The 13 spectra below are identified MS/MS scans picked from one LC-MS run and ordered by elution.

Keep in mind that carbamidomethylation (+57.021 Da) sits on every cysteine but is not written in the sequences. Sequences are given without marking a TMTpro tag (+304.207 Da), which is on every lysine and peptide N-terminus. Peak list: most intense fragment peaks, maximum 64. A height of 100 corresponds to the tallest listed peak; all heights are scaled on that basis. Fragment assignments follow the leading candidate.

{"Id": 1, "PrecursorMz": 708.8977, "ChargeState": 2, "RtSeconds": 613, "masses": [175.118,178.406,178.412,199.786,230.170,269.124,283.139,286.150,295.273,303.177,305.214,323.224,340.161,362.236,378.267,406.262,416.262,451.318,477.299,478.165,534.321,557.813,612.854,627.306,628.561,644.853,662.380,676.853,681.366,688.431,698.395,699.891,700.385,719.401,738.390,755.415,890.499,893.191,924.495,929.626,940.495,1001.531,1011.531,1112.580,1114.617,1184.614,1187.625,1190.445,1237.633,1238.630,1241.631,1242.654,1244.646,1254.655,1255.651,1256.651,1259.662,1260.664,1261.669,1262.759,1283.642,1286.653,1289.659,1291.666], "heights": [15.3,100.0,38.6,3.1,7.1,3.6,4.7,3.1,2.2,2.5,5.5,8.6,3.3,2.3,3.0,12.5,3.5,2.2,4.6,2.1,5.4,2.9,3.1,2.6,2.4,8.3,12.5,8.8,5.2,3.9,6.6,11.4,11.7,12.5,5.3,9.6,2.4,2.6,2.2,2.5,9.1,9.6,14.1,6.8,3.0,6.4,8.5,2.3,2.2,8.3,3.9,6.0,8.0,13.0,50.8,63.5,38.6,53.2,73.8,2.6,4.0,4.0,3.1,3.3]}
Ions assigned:
175.118,y1
303.177,y2
416.262,y3
698.395,y6
755.415,y7
940.495,y9
1011.531,y10
406.262,b1
477.299,b2
534.321,b3
662.380,b4
719.401,b5
1001.531,b8
1114.617,b9
286.150,y2-NH3
681.366,y6-NH3
738.390,y7-NH3
378.267,a1
699.891,p-H2O²⁺
700.385,p-NH3²⁺
283.139,int(QGP)
340.161,int(GQGP)
305.214,cleaved tag
Ranked matches:
- TAGQGPGQLQR (99%)
Formula: C53[13C]7H102N18[15N]2O19
Explained intensity: 23%
Order not fixed by the main ion series: P6-Q8

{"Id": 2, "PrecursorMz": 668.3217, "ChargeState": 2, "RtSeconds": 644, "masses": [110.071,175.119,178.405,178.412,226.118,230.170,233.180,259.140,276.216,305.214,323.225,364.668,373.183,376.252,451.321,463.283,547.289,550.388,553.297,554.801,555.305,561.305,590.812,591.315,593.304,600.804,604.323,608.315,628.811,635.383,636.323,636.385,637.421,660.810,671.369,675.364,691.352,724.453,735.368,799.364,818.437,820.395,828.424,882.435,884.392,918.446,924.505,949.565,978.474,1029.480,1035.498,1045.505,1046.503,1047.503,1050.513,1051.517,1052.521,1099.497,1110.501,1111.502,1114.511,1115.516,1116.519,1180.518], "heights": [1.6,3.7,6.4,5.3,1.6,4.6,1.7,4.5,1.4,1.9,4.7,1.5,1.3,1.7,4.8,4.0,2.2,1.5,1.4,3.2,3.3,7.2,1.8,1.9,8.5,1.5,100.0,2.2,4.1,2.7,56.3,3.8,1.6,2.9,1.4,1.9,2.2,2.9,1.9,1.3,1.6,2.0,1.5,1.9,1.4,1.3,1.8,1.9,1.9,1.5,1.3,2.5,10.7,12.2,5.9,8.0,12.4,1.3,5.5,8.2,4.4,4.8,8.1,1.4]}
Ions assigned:
175.119,y1
608.315,y5
884.392,y7
799.364,b4
259.140,y2-NH3
373.183,y3-NH3
691.352,y6-CH4SO
820.395,y7-CH4SO
735.368,b4-CH4SO
882.435,b5-CH4SO
553.297,a2
636.323,p-CH4SO²⁺
305.214,cleaved tag
Ranked matches:
- M(+15.99)EM(+15.99)AFNTR (90%)
Formula: C49[13C]7H91N13[15N]2O18S2
Explained intensity: 22%
Order not fixed by the main ion series: E2-M3, F5-T7

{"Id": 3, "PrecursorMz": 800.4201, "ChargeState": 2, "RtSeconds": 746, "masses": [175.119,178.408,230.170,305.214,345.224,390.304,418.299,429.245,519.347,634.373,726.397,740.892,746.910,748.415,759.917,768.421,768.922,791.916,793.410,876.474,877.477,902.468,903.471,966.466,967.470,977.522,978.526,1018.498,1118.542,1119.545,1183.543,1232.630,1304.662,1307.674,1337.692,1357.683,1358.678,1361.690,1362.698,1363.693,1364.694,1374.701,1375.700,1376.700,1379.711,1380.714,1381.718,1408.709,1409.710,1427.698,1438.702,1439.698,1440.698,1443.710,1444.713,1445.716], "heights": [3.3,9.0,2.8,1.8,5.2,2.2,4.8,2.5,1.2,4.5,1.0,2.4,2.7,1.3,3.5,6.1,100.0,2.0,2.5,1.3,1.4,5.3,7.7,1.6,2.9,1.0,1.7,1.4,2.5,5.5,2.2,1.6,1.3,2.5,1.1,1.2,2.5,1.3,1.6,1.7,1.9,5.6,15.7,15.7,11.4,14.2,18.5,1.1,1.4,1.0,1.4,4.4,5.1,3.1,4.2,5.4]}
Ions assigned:
175.119,y1
966.466,y8
418.299,b1
519.347,b2
634.373,b3
748.415,b4
876.474,b5
977.522,b6
902.468,y8-CH4SO
1118.542,y10-CH4SO
390.304,a1
768.421,p-CH4SO²⁺
305.214,cleaved tag
877.477,b5 isotope
Ranked matches:
- LTDNQTSTM(+15.99)IR (90%)
Formula: C59[13C]7H115N17[15N]2O24S
Explained intensity: 12%
Order not fixed by the main ion series: S7-I10

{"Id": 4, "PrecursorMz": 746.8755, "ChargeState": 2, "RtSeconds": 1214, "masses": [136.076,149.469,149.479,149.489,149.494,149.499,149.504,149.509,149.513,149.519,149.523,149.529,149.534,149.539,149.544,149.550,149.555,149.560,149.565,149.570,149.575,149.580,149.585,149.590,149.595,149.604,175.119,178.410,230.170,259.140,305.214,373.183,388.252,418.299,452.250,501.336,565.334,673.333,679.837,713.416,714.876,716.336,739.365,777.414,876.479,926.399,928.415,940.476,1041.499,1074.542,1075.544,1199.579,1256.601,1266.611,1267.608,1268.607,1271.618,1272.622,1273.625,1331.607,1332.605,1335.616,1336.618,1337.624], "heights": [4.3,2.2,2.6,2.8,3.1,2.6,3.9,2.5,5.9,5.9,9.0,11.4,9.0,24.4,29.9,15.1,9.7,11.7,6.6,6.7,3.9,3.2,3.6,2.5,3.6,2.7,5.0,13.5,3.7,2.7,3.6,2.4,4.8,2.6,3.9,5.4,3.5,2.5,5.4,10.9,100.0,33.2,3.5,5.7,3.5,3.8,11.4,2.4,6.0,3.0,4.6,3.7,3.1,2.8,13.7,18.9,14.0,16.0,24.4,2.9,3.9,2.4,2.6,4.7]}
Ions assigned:
175.119,y1
716.336,y5
928.415,y7
1041.499,y8
452.250,b1
565.334,b2
777.414,b4
940.476,b5
259.140,y2-NH3
373.183,y3-NH3
501.336,b2-CH4SO
713.416,b4-CH4SO
876.479,b5-CH4SO
1199.579,b7-H2O
714.876,p-CH4SO²⁺
136.076,imm(Y)
305.214,cleaved tag
Ranked matches:
- M(+15.99)LPDYYNTR (99%)
Formula: C60[13C]7H102N14[15N]2O20S
Explained intensity: 38%
Order not fixed by the main ion series: P3-D4, Y6-T8

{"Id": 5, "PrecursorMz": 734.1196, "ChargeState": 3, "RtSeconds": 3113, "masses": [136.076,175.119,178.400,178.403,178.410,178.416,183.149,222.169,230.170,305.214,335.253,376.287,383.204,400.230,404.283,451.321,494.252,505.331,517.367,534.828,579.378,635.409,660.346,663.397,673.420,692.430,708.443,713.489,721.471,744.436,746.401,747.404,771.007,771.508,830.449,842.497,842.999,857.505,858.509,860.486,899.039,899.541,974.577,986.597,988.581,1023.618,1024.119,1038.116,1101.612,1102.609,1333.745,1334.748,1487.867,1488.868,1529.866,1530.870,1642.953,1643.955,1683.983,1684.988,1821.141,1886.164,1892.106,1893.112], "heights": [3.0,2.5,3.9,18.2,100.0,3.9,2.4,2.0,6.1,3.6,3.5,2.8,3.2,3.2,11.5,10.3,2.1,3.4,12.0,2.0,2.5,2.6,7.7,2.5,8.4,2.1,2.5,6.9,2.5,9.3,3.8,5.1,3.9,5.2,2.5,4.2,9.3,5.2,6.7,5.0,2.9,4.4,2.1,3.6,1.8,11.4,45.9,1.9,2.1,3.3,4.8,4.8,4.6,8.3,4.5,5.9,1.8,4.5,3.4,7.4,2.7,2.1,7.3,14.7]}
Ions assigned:
175.119,y1
400.230,y3
660.346,y5
830.449,y7
1487.867,y10
744.436,y10²⁺
1683.983,y12
842.497,y12²⁺
899.039,y13²⁺
404.283,b1
517.367,b2
713.489,b4
721.471,b8²⁺
771.007,b9²⁺
383.204,y3-NH3
376.287,a1
136.076,imm(Y)
305.214,cleaved tag
771.508,b9²⁺ isotope
899.541,y13²⁺ isotope
1488.868,y10 isotope
Ranked matches:
- VLPVPQKAVPYPQR (99%)
Formula: C91[13C]14H172N22[15N]4O24
Explained intensity: 24%
Order not fixed by the main ion series: P3-V4, P5-K7, P10-Y11, P12-Q13

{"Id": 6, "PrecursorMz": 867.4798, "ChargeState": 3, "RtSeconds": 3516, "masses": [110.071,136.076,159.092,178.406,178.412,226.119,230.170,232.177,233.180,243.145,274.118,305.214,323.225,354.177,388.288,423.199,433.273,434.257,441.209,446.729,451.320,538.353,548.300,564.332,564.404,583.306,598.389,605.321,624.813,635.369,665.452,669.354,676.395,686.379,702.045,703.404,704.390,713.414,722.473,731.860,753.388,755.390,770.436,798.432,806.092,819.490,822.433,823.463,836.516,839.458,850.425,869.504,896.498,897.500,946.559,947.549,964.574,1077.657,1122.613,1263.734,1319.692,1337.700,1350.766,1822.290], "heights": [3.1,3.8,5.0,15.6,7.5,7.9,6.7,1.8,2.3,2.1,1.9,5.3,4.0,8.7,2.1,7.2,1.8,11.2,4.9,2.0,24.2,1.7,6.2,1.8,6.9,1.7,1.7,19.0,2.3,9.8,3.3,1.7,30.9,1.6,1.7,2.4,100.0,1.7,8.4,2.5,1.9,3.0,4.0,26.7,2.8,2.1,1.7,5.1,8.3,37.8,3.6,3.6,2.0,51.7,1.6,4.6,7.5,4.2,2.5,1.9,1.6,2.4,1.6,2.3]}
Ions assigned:
451.320,y1
564.404,y2
665.452,y3
722.473,y4
836.516,y5
964.574,y6
1077.657,y7
1263.734,y8
1350.766,y9
564.332,b3
635.369,b4
798.432,b5
897.500,b6
1122.613,b8
1337.700,b10
819.490,y5-NH3
946.559,y6-H2O
947.549,y6-NH3
1319.692,b10-H2O
770.436,a5
869.504,a6
354.177,int(PQQ)
441.209,int(PQQS)
136.076,imm(Y)
159.092,imm(W)
305.214,cleaved tag
Ranked matches:
- GTTAYVPQQSWIQNGTIK (99%)
Formula: C105[13C]14H188N26[15N]4O34
Explained intensity: 40%
Order not fixed by the main ion series: G1-T3, P7-Q8

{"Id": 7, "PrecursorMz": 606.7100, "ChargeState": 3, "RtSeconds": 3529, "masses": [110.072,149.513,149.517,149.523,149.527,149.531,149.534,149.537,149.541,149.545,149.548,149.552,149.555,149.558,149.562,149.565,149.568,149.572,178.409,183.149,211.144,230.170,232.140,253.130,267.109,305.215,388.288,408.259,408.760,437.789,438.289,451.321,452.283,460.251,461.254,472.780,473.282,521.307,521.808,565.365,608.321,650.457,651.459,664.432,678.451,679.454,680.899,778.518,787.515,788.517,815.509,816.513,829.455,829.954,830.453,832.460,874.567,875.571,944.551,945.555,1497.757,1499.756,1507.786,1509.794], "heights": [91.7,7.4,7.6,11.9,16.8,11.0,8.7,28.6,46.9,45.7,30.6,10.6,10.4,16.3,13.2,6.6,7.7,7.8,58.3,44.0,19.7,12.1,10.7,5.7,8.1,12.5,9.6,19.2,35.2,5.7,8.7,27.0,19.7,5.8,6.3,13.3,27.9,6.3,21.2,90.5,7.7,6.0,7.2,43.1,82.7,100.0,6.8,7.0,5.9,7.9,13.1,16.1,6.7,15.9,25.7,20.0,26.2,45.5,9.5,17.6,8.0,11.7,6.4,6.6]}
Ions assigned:
451.321,y1
664.432,y3
874.567,y5
437.789,y5²⁺
452.283,b1
565.365,b2
678.451,b3
815.509,b4
408.259,b4²⁺
944.551,b5
472.780,b5²⁺
521.307,b6²⁺
650.457,a3
787.515,a4
110.072,imm(H)
305.215,cleaved tag
Ranked matches:
- FLLHEPIVNK (99%)
Formula: C74[13C]14H142N16[15N]4O20
Explained intensity: 35%
Order not fixed by the main ion series: V8-N9

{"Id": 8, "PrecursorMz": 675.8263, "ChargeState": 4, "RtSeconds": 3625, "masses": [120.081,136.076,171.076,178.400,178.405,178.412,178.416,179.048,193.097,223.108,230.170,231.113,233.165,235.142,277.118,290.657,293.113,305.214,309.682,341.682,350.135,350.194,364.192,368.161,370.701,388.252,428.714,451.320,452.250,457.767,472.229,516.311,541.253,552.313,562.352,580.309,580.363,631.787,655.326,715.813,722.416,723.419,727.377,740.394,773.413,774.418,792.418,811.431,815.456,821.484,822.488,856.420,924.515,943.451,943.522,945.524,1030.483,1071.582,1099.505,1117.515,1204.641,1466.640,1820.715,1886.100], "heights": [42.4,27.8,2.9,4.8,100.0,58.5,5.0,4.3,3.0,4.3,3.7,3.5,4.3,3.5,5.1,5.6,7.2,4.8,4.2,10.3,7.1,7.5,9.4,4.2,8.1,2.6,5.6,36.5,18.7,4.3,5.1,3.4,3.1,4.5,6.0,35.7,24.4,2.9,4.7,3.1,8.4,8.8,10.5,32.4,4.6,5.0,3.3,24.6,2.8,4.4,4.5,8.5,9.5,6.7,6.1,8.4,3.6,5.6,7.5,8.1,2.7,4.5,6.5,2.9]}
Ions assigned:
451.320,y1
580.363,y2
740.394,y3
370.701,y3²⁺
811.431,y4
924.515,y5
1071.582,y6
452.250,b1
580.309,b2
727.377,b3
856.420,b4
943.451,b5
1030.483,b6
1117.515,b7
1466.640,b10
562.352,y2-H2O
516.311,b2-CH4SO
792.418,b4-CH4SO
1099.505,b7-H2O
552.313,a2
277.118,int(FE)
293.113,int(YE)
350.135,int(YEG)
368.161,int(GYF)
120.081,imm(F)
136.076,imm(Y)
305.214,cleaved tag
Ranked matches:
- M(+15.99)QFESSSYEGYFLACEK (99%)
Formula: C108[13C]14H180N22[15N]4O38S2
Explained intensity: 52%
Order not fixed by the main ion series: Y8-G10

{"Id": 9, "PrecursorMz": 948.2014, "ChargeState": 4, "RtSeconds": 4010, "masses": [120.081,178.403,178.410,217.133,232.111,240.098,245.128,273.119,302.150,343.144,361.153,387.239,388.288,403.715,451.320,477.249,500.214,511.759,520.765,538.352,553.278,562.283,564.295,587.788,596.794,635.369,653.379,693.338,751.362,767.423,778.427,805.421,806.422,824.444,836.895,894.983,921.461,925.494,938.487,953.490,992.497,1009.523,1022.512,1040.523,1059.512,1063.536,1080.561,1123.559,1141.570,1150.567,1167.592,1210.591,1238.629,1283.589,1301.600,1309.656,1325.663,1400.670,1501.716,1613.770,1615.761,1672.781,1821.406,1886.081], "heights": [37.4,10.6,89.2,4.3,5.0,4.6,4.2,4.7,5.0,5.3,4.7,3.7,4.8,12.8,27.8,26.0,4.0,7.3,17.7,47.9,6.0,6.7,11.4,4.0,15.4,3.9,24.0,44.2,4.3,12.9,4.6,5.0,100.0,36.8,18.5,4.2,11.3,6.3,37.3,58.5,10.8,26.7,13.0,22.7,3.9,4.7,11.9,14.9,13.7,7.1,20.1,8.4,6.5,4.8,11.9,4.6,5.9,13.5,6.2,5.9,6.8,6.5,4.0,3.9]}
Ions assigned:
451.320,y1
538.352,y2
653.379,y3
767.423,y4
824.444,y5
938.487,y6
1009.523,y7
1080.561,y8
1167.592,y9
1238.629,y10
1325.663,y11
1613.770,y14
1059.512,y18²⁺
564.295,b3
693.338,b4
806.422,b5
953.490,b6
1040.523,b7
1141.570,b8
1301.600,b9
1400.670,b10
1501.716,b11
1615.761,b12
1672.781,b13
635.369,y3-H2O
921.461,y6-NH3
992.497,y7-NH3
1063.536,y8-NH3
1150.567,y9-NH3
1022.512,b7-H2O
1123.559,b8-H2O
1283.589,b9-H2O
778.427,a5
925.494,a6
217.133,int(PF-CO)
245.128,int(PF)
273.119,int(TNG)
302.150,int(GPF)
343.144,int(TCV-H2O)
361.153,int(TCV)
120.081,imm(F)
Ranked matches:
- GSDELFSTCVTNGPFIM(+15.99)SSNSASAANGNDSK (99%)
Formula: C145[13C]14H251N39[15N]4O59S2
Explained intensity: 72%
Order not fixed by the main ion series: G1-D3, P14-M17, S18-N20

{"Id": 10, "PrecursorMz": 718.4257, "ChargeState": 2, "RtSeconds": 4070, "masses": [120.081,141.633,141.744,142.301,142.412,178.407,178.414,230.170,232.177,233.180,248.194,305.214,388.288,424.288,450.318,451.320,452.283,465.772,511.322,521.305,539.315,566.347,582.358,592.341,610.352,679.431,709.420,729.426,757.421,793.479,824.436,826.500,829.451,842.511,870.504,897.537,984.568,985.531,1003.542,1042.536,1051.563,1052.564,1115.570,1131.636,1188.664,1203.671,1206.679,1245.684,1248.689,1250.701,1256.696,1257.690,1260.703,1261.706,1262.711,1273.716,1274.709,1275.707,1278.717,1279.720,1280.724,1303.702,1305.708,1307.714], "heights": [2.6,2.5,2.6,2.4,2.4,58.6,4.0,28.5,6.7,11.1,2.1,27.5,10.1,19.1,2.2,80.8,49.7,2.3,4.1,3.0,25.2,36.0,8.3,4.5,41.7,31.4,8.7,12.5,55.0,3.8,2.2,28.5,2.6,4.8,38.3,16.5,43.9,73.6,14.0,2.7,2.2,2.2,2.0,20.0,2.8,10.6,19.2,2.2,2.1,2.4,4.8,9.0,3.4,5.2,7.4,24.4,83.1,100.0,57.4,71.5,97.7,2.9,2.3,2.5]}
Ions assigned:
451.320,y1
566.347,y2
679.431,y3
826.500,y4
897.537,y5
984.568,y6
452.283,b1
539.315,b2
610.352,b3
757.421,b4
870.504,b5
985.531,b6
521.305,b2-H2O
592.341,b3-H2O
424.288,a1
511.322,a2
582.358,a3
729.426,a4
842.511,a5
709.420,p-H2O²⁺
120.081,imm(F)
305.214,cleaved tag
Ranked matches:
- FSAFLDK (99%)
Formula: C56[13C]14H108N10[15N]4O17
Explained intensity: 47%
Order not fixed by the main ion series: none

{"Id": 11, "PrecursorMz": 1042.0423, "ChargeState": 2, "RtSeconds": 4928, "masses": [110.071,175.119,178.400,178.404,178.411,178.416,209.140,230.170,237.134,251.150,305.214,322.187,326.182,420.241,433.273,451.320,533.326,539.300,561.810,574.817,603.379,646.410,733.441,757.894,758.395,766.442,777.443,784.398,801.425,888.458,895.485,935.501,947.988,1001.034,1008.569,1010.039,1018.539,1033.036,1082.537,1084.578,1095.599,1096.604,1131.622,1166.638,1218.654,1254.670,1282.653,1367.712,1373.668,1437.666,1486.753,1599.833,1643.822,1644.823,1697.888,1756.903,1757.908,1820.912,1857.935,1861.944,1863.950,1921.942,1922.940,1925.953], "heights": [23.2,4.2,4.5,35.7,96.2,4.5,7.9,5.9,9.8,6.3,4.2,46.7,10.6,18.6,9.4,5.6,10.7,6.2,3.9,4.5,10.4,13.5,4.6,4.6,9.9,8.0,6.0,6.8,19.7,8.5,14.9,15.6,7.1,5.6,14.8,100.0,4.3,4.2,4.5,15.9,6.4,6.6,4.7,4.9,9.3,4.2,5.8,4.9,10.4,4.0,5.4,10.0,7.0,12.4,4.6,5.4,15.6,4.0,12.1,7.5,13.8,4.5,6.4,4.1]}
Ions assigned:
175.119,y1
322.187,y2
801.425,y7
888.458,y8
1437.666,y13
420.241,b1
533.326,b2
646.410,b3
733.441,b4
935.501,b6
1082.537,b7
1282.653,b9
784.398,y7-NH3
1084.578,y10-CH4SO
1373.668,y13-CH4SO
1486.753,y14-CH4SO
1599.833,y15-CH4SO
1018.539,b7-CH4SO
1131.622,b8-CH4SO
1218.654,b9-CH4SO
1697.888,b14-CH4SO
1010.039,p-CH4SO²⁺
1033.036,p-H2O²⁺
305.214,cleaved tag
Ranked matches:
- DLLSSDM(+15.99)ISPPLGDFR (99%)
Formula: C85[13C]7H148N20[15N]2O30S
Explained intensity: 44%
Order not fixed by the main ion series: S5-D6, P10-D14

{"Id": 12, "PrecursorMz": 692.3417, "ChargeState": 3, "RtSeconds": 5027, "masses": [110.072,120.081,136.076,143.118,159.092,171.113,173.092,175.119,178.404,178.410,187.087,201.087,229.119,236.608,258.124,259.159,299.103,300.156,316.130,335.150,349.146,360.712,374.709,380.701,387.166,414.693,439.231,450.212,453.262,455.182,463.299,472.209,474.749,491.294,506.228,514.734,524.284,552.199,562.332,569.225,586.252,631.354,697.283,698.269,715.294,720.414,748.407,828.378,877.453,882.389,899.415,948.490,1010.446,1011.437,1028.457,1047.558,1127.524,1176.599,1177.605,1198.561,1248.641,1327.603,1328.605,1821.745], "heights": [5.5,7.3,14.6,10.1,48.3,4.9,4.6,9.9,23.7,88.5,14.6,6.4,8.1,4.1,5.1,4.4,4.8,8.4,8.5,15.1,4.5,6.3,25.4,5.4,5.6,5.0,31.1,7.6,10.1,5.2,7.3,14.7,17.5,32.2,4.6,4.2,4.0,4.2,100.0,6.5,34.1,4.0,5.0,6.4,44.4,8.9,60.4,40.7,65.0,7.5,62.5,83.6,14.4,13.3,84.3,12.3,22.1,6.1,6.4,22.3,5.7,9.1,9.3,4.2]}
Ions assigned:
175.119,y1
335.150,y2
472.209,y3
236.608,y3²⁺
586.252,y4
715.294,y5
828.378,y6
414.693,y6²⁺
899.415,y7
450.212,y7²⁺
1028.457,y8
514.734,y8²⁺
1127.524,y9
1198.561,y10
1327.603,y11
491.294,b1
562.332,b2
748.407,b3
877.453,b4
948.490,b5
1047.558,b6
1176.599,b7
455.182,y3-NH3
569.225,y4-NH3
697.283,y5-H2O
698.269,y5-NH3
349.146,y5-H2O²⁺
882.389,y7-NH3
1010.446,y8-H2O
1011.437,y8-NH3
463.299,a1
720.414,a3
143.118,int(AV-CO)
171.113,int(AV)
173.092,int(EA-CO)
201.087,int(EA)
229.119,int(VE)
258.124,int(AW)
300.156,int(EAV)
316.130,int(WE)
387.166,int(AWE)
110.072,imm(H)
159.092,imm(W)
1177.605,b7 isotope
1328.605,y11 isotope
Ranked matches:
- WAWEAVEALENHCR (99%)
Formula: C86[13C]7H136N24[15N]2O26S
Explained intensity: 77%
Order not fixed by the main ion series: none

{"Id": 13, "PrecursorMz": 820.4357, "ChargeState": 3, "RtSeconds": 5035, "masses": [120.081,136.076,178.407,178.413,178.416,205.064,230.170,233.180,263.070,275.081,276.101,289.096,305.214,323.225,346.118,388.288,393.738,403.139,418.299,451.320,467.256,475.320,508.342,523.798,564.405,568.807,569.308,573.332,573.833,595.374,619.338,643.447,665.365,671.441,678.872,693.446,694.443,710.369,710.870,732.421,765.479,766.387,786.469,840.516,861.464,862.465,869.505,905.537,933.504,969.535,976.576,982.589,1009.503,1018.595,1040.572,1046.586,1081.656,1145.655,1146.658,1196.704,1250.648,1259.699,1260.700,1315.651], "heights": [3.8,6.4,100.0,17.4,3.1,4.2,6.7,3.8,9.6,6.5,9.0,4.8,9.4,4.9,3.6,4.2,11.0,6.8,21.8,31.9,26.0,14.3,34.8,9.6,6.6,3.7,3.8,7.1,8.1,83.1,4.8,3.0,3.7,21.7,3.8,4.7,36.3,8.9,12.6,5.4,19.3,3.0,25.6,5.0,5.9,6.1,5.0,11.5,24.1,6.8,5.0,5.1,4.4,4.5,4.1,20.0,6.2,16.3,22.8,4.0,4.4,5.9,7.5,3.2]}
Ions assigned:
451.320,y1
508.342,y2
595.374,y3
694.443,y4
765.479,y5
969.535,y7
1040.572,y8
418.299,b1
475.320,b2
671.441,b4
786.469,b5
933.504,b6
1046.586,b7
1145.655,b8
1259.699,b9
905.537,y7-CH4SO
976.576,y8-CH4SO
1250.648,y10-CH4SO
869.505,b6-CH4SO
982.589,b7-CH4SO
1081.656,b8-CH4SO
643.447,a4
1018.595,a7
205.064,int(GM(+15.99))
263.070,int(DM(+15.99))
275.081,int(NC)
276.101,int(AGM(+15.99))
289.096,int(CAG)
346.118,int(NCA)
403.139,int(NCAG)
305.214,cleaved tag
1146.658,b8 isotope
1260.700,b9 isotope
Ranked matches:
- LGPVDM(+15.99)LVNCAGM(+15.99)AVSGK (99%)
Formula: C92[13C]14H181N23[15N]4O32S3
Explained intensity: 62%
Order not fixed by the main ion series: P3-V4, G12-M13

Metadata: The sample was taken from Homo sapiens. Digestion protease: trypsin. MS/MS on Orbitrap Fusion Lumos, fragmentation by HCD.